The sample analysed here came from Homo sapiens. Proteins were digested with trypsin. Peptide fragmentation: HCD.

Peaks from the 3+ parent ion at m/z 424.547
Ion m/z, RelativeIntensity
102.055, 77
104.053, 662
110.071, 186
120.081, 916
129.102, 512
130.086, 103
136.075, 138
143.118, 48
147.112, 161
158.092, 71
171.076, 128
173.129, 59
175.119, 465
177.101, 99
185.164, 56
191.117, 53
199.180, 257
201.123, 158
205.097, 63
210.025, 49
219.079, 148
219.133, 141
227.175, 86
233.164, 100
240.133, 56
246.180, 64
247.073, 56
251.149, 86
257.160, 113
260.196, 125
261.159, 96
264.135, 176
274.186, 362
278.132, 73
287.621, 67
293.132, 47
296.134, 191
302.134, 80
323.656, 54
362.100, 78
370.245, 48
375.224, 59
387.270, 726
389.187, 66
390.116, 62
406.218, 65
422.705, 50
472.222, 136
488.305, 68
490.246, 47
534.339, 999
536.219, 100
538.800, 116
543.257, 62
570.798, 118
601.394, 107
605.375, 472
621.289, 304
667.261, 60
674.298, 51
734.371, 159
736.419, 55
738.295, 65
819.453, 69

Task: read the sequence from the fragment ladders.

Precursor neutral mass is 1270.619 Da (m/z 424.547, charge state 3+).

y series read C-terminus first; origin at water plus a proton (19.018):
y1 175.119: +156.101 = R
y2 274.186: +99.067 = V
y3 387.270: +113.084 = L/I
y4 534.339: +147.069 = F
y5 605.375: +71.036 = A
y6 736.419: +131.044 = M
From the end of the y ladder to the whole peptide (MH+): 535.21 = residues left unassigned

Here is the b series, read from the N-terminus and starting from a proton (1.007):
b(n) 389.187: +388.180 = residues left unassigned
b(n) 536.219: +147.032 = M(+15.99)
b(n) 667.261: +131.042 = M
b(n) 738.295: +71.034 = A

Partial sequence: [388.180]M(+15.99)MAFLVR. Read L as L or I.

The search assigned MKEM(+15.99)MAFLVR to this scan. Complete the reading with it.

Gap 388.180 -> MKE (388.178)
The whole peptide comes to 1270.624 Da, against 1270.619 measured.

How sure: probable
Fragment assignments: 534.34 is y4 | 120.08 is imm(F) | 387.27 is y3 | 104.05 is imm(M) | 605.38 is y5 | 175.12 is y1 | 274.19 is y2 | 472.22 is b4-CH4SO | 570.80 is y9++ | 538.80 is y9-CH4SO++ | 257.16 is y2-NH3 | 233.16 is int. FL-CO | 536.22 is b4 | 261.16 is int. FL | 102.06 is imm(E) | 158.09 is y1-NH3 | 819.45 is y7-CH4SO | 389.19 is b3 | 738.30 is b6 | 667.26 is b5 | 736.42 is y6 | 674.30 is b6-CH4SO | 370.25 is y3-NH3